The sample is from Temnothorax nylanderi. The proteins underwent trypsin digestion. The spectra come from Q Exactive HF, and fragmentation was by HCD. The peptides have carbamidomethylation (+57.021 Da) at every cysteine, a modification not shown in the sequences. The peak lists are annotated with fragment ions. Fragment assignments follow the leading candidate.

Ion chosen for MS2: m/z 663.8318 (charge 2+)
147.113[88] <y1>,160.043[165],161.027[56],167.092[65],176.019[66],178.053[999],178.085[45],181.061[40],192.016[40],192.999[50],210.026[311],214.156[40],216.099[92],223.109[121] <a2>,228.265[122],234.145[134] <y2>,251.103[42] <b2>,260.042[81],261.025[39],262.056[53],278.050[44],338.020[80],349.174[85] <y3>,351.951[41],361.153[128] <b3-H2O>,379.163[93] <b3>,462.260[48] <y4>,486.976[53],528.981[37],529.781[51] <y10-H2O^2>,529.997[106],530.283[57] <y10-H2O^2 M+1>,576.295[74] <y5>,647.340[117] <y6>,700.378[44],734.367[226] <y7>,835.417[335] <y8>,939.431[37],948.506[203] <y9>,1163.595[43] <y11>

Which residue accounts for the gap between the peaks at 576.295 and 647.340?
Observed 71.045, residue mass 71.037, matched to alanine (A).

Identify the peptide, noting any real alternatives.
YSQLTSANLDSK (firm)

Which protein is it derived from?
Small ribosomal subunit protein uS13 (LOC112464372, A0A6J1R2R3, Temnothorax curvispinosus), residues 95 to 106.

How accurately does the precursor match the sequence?
m/z (calc) = 663.8304; error = +2.1 ppm.

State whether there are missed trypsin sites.
Zero.